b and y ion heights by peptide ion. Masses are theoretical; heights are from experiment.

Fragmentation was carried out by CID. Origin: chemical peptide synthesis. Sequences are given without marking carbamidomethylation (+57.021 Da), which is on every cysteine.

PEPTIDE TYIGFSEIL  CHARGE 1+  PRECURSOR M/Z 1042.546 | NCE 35
911.45;999 b8 | 798.37;427 b7 | 778.43;219 y7 | 582.29;73 b5 | 665.35;52 y6 |
669.32;31 b6 | 608.33;10 y5

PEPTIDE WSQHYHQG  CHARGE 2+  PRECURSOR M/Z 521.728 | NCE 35
484.21;999 b7²⁺ | 504.22;879 y4 | 839.36;410 b6 | 641.28;270 y5 | 428.69;240 y7²⁺ |
204.10;160 y2 | 539.24;150 b4 | 341.16;140 y3 | 420.18;130 b6²⁺ | 702.30;120 b5 |
856.37;120 y7 | 769.34;100 y6 | 274.12;70 b2 | 385.17;70 y6²⁺ | 402.18;50 b3 |
321.14;10 y5²⁺

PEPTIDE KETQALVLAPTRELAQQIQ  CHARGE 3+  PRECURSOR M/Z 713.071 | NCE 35
939.53;999 b17²⁺ | 996.07;935 b18²⁺ | 875.50;548 b16²⁺ | 775.95;435 b14²⁺ | 811.47;435 b15²⁺ |
940.53;354 y17²⁺ | 477.78;145 b9²⁺ | 684.39;113 y12²⁺ | 558.29;81 b5 | 1005.05;81 y18²⁺ |
954.56;64 b9 | 516.28;48 y4 | 627.84;48 y11²⁺ | 671.37;48 b6 | 883.52;48 b8 |
388.22;32 y3 | 442.27;32 b8²⁺ | 592.33;32 y10²⁺ | 700.40;32 y6 | 770.44;32 b7 |
825.98;32 y15²⁺ | 829.44;32 y7 | 1183.64;32 y10 | 260.16;16 y2 | 587.31;16 y5 |
1152.66;16 b11

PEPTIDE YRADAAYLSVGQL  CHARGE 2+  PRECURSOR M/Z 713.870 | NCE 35
924.46;999 b8 | 648.31;979 b6 | 1110.56;899 b10 | 811.37;490 b7 | 1011.49;410 b9 |
503.28;370 y5 | 616.37;350 y6 | 779.43;220 y7 | 317.18;210 y3 | 1167.58;190 b11 |
416.25;120 y4 | 577.27;110 b5 | 506.24;100 b4 | 584.29;90 b11²⁺ | 555.78;60 b10²⁺ |
850.47;60 y8 | 260.16;40 y2 | 1107.57;40 y11 | 320.17;20 b2 | 462.73;20 b8²⁺ |
921.50;20 y9 | 391.21;10 b3 | 1036.53;10 y10 | 1295.64;10 b12

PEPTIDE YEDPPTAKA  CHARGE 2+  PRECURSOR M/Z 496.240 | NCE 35
584.34;999 y6 | 699.37;839 y7 | 408.14;539 b3 | 293.11;500 b2 | 487.29;120 y5 |
774.33;90 b7 | 451.72;40 b8²⁺ | 828.41;40 y8 | 390.23;30 y4 | 218.15;20 y2 |
289.19;20 y3 | 703.29;20 b6 | 350.19;10 y7²⁺

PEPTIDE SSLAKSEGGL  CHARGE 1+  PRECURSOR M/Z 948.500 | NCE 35
703.36;999 b7 | 817.41;689 b9 | 590.31;589 y6 | 661.35;569 y7 | 574.32;500 b6 |
760.38;470 b8 | 359.19;450 b4 | 774.44;390 y8 | 487.29;240 b5 | 861.47;40 y9 |
288.16;20 b3

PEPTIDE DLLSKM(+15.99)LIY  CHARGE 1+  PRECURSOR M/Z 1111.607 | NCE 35
930.53;999 b8 | 817.45;180 b7 | 996.58;70 y8 | 704.36;50 b6 | 770.41;50 y6 |
683.38;40 y5 | 883.50;40 y7 | 429.23;30 b4 | 555.28;30 y4 | 557.33;30 b5